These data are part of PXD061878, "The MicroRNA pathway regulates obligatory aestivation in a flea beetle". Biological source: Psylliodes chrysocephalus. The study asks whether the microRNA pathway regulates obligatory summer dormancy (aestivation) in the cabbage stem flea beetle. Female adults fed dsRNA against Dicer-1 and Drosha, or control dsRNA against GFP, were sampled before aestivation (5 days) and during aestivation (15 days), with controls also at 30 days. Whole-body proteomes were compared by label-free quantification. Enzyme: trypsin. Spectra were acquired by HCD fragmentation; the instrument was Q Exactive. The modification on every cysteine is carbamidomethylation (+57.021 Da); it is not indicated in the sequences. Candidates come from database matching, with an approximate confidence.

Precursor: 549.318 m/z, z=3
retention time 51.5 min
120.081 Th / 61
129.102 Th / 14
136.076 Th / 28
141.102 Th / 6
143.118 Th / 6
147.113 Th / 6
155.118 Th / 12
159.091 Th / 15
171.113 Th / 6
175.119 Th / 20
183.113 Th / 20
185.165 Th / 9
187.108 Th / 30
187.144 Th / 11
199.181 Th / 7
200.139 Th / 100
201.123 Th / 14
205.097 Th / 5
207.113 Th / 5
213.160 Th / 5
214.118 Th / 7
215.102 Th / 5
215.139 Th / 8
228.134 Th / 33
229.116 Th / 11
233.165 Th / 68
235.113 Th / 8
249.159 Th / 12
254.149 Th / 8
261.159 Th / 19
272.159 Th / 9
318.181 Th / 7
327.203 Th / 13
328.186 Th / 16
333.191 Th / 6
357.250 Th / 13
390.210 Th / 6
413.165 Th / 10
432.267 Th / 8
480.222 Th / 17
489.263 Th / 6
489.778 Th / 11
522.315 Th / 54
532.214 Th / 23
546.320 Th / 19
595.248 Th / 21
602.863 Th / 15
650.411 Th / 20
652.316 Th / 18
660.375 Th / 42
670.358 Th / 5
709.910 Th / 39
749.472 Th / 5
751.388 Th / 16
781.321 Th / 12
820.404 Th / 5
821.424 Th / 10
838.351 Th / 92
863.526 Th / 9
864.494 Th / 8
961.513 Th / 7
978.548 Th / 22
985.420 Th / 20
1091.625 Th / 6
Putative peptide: NLVDLIDNVKPHIR 99%
Modified residues: none; Monoisotopic mass: 1644.9311 Da; Explained intensity: 38%; Bonds covered: 10 of 13; Protein match: Proteasome activator complex subunit 3 (PSYICH_LOCUS844, A0A9P0G782); Residues the ladder does not order: N1-L2, P11-I13
Peaks accounted for:
175.12 y1
200.14 a2
228.13 b2
327.20 b3
328.19 int(LVD)
432.27 y7 2+
489.78 y8 2+
522.32 y4
546.32 y9 2+
602.86 y10 2+
650.41 y5
660.38 y11 2+
709.91 y12 2+
749.47 y6
863.53 y7
961.51 y8-NH3
978.55 y8
1091.63 y9